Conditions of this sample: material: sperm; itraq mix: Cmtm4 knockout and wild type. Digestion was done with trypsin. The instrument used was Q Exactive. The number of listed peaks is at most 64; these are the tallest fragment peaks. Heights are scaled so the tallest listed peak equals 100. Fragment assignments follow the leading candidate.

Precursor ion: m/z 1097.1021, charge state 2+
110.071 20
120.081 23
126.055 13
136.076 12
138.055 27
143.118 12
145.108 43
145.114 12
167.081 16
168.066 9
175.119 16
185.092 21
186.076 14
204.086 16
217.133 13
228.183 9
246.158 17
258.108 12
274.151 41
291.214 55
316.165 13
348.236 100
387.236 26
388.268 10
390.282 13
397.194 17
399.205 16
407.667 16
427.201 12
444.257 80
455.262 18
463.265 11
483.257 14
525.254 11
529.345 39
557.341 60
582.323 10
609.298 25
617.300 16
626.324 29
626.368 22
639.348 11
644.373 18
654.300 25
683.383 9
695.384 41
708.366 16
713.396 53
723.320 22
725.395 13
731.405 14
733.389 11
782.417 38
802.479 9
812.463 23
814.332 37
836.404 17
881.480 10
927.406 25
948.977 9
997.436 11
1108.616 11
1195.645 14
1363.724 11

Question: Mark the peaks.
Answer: 291.214 = y1 | 348.236 = y2 | 463.265 = y3 | 626.324 = y4 | 725.395 = y5 | 782.417 = y6 | 881.480 = y7 | 1108.616 = y10 | 1195.645 = y11 | 1363.724 = y13 | 274.151 = b1 | 387.236 = b2 | 444.257 = b3 | 557.341 = b4 | 644.373 = b5 | 731.405 = b6 | 609.298 = y4-NH3 | 708.366 = y5-NH3 | 626.368 = b5-H2O | 713.396 = b6-H2O | 812.463 = b7-H2O | 246.158 = a1 | 529.345 = a4 | 483.257 = internal PASGGL | 136.076 = Y immonium | 145.108 = cleaved tag

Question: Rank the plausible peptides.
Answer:
1) [iTRAQ4plex]-ELGLSSVPASGGLVGVYN[Deamidated]GK[iTRAQ4plex] (almost certain)

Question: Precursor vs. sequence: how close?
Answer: Using the theoretical m/z of 1097.1039, one obtains an error of -1.6 ppm.

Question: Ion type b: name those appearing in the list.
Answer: b1, b2, b3, b4, b5 and b6.

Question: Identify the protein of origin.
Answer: Prenylcysteine oxidase 1 (Pcyox1, Q9CQF9), residues 105 to 124.